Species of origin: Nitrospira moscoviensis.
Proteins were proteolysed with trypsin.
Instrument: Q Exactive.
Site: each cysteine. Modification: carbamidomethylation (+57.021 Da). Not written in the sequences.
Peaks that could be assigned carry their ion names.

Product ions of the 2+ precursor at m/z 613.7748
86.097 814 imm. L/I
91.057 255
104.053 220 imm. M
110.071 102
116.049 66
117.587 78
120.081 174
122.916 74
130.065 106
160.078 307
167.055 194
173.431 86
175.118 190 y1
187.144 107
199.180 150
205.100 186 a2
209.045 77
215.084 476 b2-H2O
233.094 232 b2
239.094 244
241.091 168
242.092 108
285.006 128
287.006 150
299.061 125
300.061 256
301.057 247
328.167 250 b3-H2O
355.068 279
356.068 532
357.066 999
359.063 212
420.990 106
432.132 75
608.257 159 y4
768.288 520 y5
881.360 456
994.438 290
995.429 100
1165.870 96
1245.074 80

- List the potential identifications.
  MTIICSWCR (high, 99%)

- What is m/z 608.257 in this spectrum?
  The annotation at m/z 608.257 is y4, which stands for the last 4 residues (SWCR), charge 1+.

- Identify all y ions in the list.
  y1, y4 and y5.

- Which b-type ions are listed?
  b2.